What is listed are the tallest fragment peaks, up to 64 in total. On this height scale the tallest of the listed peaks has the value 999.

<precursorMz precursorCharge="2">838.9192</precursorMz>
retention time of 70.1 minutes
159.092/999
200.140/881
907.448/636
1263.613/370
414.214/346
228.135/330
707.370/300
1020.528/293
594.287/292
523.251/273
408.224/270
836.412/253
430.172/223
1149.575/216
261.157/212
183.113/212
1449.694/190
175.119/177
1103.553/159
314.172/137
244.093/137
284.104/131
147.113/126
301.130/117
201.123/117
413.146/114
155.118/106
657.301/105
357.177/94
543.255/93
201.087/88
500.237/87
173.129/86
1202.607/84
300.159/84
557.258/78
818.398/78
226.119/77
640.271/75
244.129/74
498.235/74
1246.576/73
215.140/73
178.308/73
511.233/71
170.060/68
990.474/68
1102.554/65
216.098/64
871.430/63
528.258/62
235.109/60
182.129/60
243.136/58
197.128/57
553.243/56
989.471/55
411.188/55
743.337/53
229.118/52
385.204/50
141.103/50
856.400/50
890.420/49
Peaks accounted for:
ion	m/z
y(1) +K	147.11
y(2) +N	261.16
y(3) +F	408.22
y(4) +D	523.25
y(5) +A	594.29
y(6) +L	707.37
y(7) +E	836.41
y(8) +A	907.45
y(9) +I	1020.53
y(10) +E	1149.58
y(11) +N	1263.61
y(12) +W	1449.69
b(2) +NL	228.14
b(3) +W	414.21
b(4) +N	528.26
b(5) +E	657.30
y(2)-NH3	244.13
y(7)-H2O	818.40
y(8)-NH3	890.42
y(11)-NH3	1246.58
b(4)-NH3	511.23
b(5)-NH3	640.27
a(2)	200.14
int(AE)	201.09
int(EI-CO)	215.14
int(NE-CO)	216.10
int(EI)	243.14
int(NE)	244.09
int(WN)	301.13
int(EIA)	314.17
int(NEI)	357.18
int(WNE)	430.17
int(LWNE)	543.26
imm. W	159.09
Leading candidate: NLWNEIAELADFNK (high)
Mass error: +1.9 ppm
Matched intensity: 75%
Bonds covered: 12 of 13
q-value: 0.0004
Measured neutral mass: 1675.824 Da

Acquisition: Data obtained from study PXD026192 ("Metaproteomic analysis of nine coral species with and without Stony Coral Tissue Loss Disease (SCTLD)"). Experimental condition: organism: Pseudodiploria strigosa; material: coral nubbin (tissue with skeleton). Digested with trypsin. Run on Orbitrap Fusion Lumos.